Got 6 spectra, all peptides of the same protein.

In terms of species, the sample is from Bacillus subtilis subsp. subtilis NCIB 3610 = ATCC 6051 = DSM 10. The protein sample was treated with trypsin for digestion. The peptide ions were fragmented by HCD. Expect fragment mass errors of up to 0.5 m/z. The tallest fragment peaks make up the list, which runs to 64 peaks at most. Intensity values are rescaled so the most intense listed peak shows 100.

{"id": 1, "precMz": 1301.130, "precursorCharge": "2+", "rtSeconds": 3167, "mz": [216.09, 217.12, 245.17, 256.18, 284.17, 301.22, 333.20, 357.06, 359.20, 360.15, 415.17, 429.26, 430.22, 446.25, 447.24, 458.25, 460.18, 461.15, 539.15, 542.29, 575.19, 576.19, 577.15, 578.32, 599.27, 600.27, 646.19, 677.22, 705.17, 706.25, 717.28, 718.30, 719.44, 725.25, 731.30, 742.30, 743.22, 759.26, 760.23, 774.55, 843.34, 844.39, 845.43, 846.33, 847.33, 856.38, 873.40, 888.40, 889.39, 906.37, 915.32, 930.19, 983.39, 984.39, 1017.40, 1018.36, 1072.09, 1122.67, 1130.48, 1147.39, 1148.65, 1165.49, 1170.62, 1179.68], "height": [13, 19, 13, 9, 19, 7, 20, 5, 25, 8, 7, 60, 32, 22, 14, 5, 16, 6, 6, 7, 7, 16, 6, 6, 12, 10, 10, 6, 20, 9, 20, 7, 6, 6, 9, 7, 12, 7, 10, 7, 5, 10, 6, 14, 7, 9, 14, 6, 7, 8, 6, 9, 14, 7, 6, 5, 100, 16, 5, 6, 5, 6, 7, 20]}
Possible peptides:
* MINTPWYEEPIPFHEAAEIGTR - 99%
Peak annotations:
m/z 333.20: y3
m/z 446.25: y4
m/z 575.19: y5
m/z 646.19: y6
m/z 717.28: y7
m/z 846.33: y8
m/z 983.39: y9
m/z 1130.48: y10
m/z 930.19: y16^2
m/z 245.17: b2
m/z 359.20: b3
m/z 460.18: b4
m/z 743.22: b6
m/z 906.37: b7
m/z 429.26: y4-17
m/z 539.15: b5-18
m/z 725.25: b6-18
m/z 888.40: b7-18
m/z 889.39: b7-17
m/z 1017.40: b8-18
m/z 1147.39: b9-17
m/z 217.12: a2
m/z 360.15: b3 M+1
m/z 461.15: b4 M+1
m/z 718.30: y7 M+1
m/z 847.33: y8 M+1
m/z 984.39: y9 M+1

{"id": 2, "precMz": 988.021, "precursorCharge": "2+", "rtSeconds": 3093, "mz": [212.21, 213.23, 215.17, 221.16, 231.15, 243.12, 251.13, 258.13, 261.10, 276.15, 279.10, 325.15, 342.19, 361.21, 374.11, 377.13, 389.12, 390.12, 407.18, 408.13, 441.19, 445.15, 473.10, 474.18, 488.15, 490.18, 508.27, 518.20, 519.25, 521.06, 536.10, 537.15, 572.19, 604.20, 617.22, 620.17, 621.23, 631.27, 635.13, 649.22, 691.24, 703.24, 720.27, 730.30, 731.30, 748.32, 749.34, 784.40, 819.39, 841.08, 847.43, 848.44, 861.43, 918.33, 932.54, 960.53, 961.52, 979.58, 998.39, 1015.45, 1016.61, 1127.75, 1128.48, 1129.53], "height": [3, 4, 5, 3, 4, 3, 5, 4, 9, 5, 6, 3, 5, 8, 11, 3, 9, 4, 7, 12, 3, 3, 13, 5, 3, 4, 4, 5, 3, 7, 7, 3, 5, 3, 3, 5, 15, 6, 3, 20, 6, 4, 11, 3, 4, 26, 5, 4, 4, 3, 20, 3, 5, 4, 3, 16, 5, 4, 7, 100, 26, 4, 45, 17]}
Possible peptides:
* KFMELVVLPNISNEADR - 99%
Peak annotations:
m/z 361.21: y3
m/z 490.18: y4
m/z 604.20: y5
m/z 691.24: y6
m/z 918.33: y8
m/z 1015.45: y9
m/z 1128.48: y10
m/z 276.15: b2
m/z 407.18: b3
m/z 649.22: b5
m/z 748.32: b6
m/z 847.43: b7
m/z 960.53: b8
m/z 473.10: y4-17
m/z 998.39: y9-17
m/z 258.13: b2-18
m/z 389.12: b3-18
m/z 518.20: b4-18
m/z 631.27: b5-18
m/z 730.30: b6-18
m/z 731.30: b6-17
m/z 621.23: a5
m/z 819.39: a7
m/z 932.54: a8
m/z 720.27: y13^2 or a6
m/z 474.18: y4-17 M+1
m/z 749.34: b6 M+1
m/z 848.44: b7 M+1
m/z 961.52: b8 M+1
m/z 1016.61: y9 M+1
m/z 1129.53: y10 M+1

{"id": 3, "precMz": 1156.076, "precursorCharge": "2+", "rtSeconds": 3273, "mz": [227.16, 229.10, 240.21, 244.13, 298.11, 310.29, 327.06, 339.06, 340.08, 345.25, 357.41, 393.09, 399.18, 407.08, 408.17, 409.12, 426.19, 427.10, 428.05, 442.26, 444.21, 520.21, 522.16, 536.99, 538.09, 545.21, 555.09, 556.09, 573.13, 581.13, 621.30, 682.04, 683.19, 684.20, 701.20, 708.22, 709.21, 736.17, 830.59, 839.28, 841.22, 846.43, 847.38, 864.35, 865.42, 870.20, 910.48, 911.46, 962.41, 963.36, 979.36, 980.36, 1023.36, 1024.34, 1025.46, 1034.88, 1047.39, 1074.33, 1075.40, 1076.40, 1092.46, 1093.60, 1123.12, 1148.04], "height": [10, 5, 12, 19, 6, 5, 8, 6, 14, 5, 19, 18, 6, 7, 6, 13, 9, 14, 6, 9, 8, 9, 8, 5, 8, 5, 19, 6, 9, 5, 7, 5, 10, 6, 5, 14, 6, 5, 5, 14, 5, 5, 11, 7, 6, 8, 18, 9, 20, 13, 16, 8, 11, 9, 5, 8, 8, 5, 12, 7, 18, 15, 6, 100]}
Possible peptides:
* QDLSEKYDIPVLAMSVESMR - 99%
Peak annotations:
m/z 393.09: y3
m/z 522.16: y4
m/z 621.30: y5
m/z 708.22: y6
m/z 839.28: y7
m/z 910.48: y8
m/z 1023.36: y9
m/z 244.13: b2
m/z 444.21: b4
m/z 573.13: b5
m/z 701.20: b6
m/z 864.35: b7
m/z 979.36: b8
m/z 1092.46: b9
m/z 339.06: b3-18
m/z 340.08: b3-17
m/z 426.19: b4-18
m/z 427.10: b4-17
m/z 555.09: b5-18
m/z 683.19: b6-18
m/z 847.38: b7-17
m/z 962.41: b8-17
m/z 1075.40: b9-17
m/z 545.21: a5
m/z 1148.04: p-17^2
m/z 709.21: y6 M+1
m/z 911.46: y8 M+1
m/z 963.36: b8-17 M+1
m/z 980.36: b8 M+1
m/z 1024.34: y9 M+1
m/z 1076.40: b9-17 M+1
m/z 1093.60: b9 M+1

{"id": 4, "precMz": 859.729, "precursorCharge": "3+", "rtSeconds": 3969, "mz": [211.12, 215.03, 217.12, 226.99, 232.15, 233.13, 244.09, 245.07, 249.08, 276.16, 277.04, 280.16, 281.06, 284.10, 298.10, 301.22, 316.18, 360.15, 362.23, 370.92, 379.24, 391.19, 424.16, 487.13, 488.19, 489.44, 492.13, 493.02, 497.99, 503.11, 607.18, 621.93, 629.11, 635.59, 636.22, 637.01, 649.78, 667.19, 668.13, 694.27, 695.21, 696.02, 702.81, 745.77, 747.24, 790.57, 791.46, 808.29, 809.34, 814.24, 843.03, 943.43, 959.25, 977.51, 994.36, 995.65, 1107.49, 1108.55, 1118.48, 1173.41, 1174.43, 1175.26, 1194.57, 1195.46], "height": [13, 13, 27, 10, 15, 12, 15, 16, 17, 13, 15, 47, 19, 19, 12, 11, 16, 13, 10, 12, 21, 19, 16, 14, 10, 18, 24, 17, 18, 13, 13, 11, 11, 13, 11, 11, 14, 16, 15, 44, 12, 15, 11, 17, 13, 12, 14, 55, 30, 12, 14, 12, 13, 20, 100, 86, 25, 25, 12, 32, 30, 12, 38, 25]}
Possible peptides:
* YLM(+15.99)QDFEDDPLSIWNSDIFGR - 99%
Peak annotations:
m/z 232.15: y2
m/z 379.24: y3
m/z 492.13: y4
m/z 607.18: y5
m/z 694.27: y6
m/z 808.29: y7
m/z 994.36: y8
m/z 1107.49: y9
m/z 1194.57: y10
m/z 702.81: y12^2
m/z 277.04: b2
m/z 424.16: b3
m/z 667.19: b5
m/z 814.24: b6
m/z 943.43: b7
m/z 635.59: b10^2
m/z 215.03: y2-17
m/z 249.08: a2
m/z 1173.41: b9 or b19^2
m/z 695.21: y6 M+1
m/z 809.34: y7 M+1
m/z 1195.46: y10 M+1

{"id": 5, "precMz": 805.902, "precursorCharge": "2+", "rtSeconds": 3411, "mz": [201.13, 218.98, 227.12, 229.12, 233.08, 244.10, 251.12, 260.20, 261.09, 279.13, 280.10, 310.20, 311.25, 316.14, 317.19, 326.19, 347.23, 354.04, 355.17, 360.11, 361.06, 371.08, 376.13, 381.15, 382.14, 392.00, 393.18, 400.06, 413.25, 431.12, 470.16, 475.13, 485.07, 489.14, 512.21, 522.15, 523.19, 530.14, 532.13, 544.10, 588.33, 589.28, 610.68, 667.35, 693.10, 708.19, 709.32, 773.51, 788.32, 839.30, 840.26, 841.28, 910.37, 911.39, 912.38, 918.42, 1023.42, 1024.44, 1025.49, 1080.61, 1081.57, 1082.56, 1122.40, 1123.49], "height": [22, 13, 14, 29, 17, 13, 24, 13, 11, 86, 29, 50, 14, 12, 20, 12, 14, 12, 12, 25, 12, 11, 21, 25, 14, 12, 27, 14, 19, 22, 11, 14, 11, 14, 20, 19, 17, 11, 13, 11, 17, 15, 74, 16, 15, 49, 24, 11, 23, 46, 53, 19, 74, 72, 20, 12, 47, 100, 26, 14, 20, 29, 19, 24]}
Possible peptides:
* YDIPVLAMSVESMR - 99%
Peak annotations:
m/z 393.18: y3
m/z 522.15: y4
m/z 708.19: y6
m/z 839.30: y7
m/z 910.37: y8
m/z 1023.42: y9
m/z 512.21: y9^2
m/z 1122.40: y10
m/z 610.68: y11^2
m/z 279.13: b2
m/z 392.00: b3
m/z 489.14: b4
m/z 588.33: b5
m/z 376.13: y3-17
m/z 251.12: a2
m/z 709.32: y6 M+1

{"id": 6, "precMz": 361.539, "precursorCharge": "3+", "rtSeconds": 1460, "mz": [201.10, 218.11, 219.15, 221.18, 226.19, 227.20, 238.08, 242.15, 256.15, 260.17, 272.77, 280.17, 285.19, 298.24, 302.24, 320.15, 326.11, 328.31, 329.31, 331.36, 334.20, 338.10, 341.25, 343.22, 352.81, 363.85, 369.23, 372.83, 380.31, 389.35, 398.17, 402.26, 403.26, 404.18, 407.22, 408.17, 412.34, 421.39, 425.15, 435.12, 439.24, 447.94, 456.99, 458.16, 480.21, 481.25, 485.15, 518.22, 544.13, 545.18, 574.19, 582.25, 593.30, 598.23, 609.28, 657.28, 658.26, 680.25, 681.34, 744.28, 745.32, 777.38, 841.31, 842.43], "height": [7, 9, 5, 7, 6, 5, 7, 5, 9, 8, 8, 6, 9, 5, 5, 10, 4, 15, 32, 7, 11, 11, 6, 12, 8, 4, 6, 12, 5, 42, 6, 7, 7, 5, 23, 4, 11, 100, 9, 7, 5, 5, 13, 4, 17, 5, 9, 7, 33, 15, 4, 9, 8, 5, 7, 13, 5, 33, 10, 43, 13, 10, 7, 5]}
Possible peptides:
* AVAPSIHM(+15.99)IK - 99%
Peak annotations:
m/z 260.17: y2
m/z 407.22: y3
m/z 544.13: y4
m/z 272.77: y4^2
m/z 657.28: y5
m/z 329.31: y5^2
m/z 744.28: y6
m/z 372.83: y6^2
m/z 841.31: y7
m/z 421.39: y7^2
m/z 456.99: y8^2
m/z 412.34: b8^2 or y7-18^2
m/z 545.18: y4 M+1
m/z 745.32: y6 M+1
m/z 842.43: y7 M+1

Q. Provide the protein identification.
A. Stage IV sporulation protein A (spoIVA, P35149).

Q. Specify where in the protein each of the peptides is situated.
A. KFMELVVLPNISNEADR (36-52), MINTPWYEEPIPFHEAAEIGTR (117-138), QDLSEKYDIPVLAMSVESMR (202-221), YDIPVLAMSVESMR (208-221), AVAPSIHMIK (395-404), YLMQDFEDDPLSIWNSDIFGR (427-447).

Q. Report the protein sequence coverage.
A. 90 of 492 residues covered (18%).